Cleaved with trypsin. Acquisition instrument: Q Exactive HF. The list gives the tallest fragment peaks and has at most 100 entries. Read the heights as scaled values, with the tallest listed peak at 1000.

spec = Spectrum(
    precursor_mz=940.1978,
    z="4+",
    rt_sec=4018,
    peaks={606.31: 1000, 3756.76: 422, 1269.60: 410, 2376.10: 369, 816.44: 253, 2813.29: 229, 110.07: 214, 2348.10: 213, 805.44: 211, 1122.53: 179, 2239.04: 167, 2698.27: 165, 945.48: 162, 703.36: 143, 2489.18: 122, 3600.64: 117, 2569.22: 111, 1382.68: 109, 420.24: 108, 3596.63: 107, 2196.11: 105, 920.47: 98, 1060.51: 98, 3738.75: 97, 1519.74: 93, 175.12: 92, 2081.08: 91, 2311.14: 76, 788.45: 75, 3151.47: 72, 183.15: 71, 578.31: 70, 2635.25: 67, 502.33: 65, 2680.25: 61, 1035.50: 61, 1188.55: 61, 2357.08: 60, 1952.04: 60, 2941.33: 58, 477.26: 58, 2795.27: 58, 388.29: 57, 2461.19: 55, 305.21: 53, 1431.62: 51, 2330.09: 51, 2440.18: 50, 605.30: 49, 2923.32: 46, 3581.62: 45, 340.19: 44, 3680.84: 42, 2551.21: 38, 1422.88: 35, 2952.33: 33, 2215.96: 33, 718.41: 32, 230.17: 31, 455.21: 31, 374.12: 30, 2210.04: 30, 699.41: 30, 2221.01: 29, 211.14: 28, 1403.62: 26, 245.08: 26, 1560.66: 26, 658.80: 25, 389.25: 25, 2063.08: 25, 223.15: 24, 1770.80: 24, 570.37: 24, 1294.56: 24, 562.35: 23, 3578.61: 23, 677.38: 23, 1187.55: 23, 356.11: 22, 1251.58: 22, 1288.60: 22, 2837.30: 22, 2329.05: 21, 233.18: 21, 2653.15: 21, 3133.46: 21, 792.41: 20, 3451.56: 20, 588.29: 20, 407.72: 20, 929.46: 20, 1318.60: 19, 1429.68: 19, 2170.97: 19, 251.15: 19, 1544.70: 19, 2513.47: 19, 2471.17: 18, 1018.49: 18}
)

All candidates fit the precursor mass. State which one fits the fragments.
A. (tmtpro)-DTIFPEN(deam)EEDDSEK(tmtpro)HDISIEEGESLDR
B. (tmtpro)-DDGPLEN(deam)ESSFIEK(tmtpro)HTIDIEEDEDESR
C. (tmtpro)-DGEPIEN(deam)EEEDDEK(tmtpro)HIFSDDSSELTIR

Option C.

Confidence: firm
What each peak is: y1 at 175.12, y3 at 389.25, y4 at 502.33, y6 at 718.41, y7 at 805.44, y8 at 920.47, y9 at 1035.50, y10 at 1122.53, y11 at 1269.60, y12 at 1382.68, y13 at 1519.74, y14 at 1952.04, y15 at 2081.08, y16 at 2196.11, y17 at 2311.14, y18 at 2440.18, y19 at 2569.22, y20 at 2698.27, y21 at 2813.29, b1 at 420.24, b2 at 477.26, b3 at 606.31, b4 at 703.36, b5 at 816.44, b6 at 945.48, b7 at 1060.51, b9 at 1318.60, b14 at 2239.04, b15 at 2376.10, b15++ at 1188.55, b16 at 2489.18, y11-H2O at 1251.58, y15-H2O at 2063.08, y19-H2O at 2551.21, y20-H2O at 2680.25, y21-H2O at 2795.27, b3-H2O at 588.29, b14-H2O at 2221.01, b16-H2O at 2471.17, a3 at 578.31, a5 at 788.45, a15 at 2348.10, a16 at 2461.19, PI-CO internal at 183.15, PI internal at 211.14, HI-CO internal at 223.15, EN(deam) internal at 245.08, HI internal at 251.15, EPI internal at 340.19, EN(deam)E-H2O internal at 356.11, EN(deam)E internal at 374.12, PIEN(deam) internal at 455.21, EK(tmtpro) internal at 562.35, K(tmtpro)H internal at 570.37, DEK(tmtpro) internal at 677.38, EK(tmtpro)H internal at 699.41, DDEK(tmtpro) internal at 792.41, imm(H) at 110.07, cleaved tag at 305.21